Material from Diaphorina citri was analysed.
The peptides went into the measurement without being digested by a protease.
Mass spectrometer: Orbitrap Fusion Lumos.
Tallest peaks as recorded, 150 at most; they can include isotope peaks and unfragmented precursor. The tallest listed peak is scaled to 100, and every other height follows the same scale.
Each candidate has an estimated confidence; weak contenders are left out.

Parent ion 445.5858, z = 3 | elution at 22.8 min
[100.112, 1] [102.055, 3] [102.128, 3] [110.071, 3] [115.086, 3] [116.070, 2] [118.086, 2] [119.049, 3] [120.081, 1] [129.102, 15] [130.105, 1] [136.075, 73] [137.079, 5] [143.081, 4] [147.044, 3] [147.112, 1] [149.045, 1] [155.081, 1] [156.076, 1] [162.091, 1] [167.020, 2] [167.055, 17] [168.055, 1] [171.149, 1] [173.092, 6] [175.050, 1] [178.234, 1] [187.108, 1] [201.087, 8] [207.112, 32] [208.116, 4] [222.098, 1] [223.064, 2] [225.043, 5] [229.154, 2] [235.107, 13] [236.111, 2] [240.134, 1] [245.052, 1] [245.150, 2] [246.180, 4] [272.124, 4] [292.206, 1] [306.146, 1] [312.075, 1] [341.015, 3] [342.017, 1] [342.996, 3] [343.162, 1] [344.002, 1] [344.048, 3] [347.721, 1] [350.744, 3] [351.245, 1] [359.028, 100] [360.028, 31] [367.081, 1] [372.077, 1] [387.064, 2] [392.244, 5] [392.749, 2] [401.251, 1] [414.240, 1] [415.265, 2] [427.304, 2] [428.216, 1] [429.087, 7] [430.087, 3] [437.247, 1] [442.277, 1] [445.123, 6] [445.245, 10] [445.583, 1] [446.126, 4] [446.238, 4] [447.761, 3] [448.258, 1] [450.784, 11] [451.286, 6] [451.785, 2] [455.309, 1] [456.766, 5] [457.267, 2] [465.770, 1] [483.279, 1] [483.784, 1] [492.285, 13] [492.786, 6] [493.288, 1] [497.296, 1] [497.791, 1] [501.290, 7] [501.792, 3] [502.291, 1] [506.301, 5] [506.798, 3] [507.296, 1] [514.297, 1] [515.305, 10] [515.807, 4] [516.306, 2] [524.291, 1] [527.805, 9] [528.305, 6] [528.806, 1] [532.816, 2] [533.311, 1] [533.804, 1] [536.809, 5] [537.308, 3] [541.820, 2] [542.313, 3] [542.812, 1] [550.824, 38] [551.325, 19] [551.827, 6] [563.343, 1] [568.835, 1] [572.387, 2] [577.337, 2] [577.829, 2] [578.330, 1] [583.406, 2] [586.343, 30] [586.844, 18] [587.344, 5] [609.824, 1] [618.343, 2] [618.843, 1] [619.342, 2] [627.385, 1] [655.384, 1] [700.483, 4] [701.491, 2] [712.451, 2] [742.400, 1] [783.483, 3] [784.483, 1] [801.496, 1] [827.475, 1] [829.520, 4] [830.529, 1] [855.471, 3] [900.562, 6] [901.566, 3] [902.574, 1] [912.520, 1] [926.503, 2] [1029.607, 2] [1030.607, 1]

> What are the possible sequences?
YAAEAEKRGLKV
Estimated confidence: 0.99
Alternatives: none close

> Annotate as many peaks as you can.
- imm Y, 136.075
- y10(2+), 550.824
- a2, 207.112
- y11(2+), 586.343
- y10(2+) M+1, 551.325
- y11(2+) M+1, 586.844
- b2, 235.107
- y8(2+), 450.784
- y9(2+), 515.305
- internal AE, 201.087
- internal AE-CO, 173.092
- y8, 900.562
- y10(2+) M+2, 551.827
- y8(2+) M+1, 451.286
- y11(2+) M+2, 587.344
- y9-H2O(2+), 506.301
- imm Y M+1, 137.079
- internal AAE, 272.124
- y9(2+) M+1, 515.807
- y6, 700.483
- y2, 246.180
- y7, 829.520
- internal AA, 143.081
- a2 M+1, 208.116
- y6(2+), 350.744
- internal AA-CO, 115.086
- y10-NH3(2+), 542.313
- y8 M+1, 901.566
- imm E, 102.055
- y11-NH3(2+), 577.829
- y11-H2O(2+), 577.337
- y9, 1029.607
- y9(2+) M+2, 516.306
- y5, 572.387
- y8(2+) M+2, 451.785
- y10-H2O(2+), 541.820
- y6 M+1, 701.491
- y1, 118.086
- y2-NH3, 229.154
- y7(2+), 415.265
- b2 M+1, 236.111
- y7 M+1, 830.529
- internal KRGL, 455.309
- b3, 306.146
- y9 M+1, 1030.607
- parent(3+), 445.583
- y8 M+2, 902.574
- y11-NH3(2+) M+1, 578.330
- internal AAEA, 343.162
- y6(2+) M+1, 351.245
- y10-NH3(2+) M+1, 542.812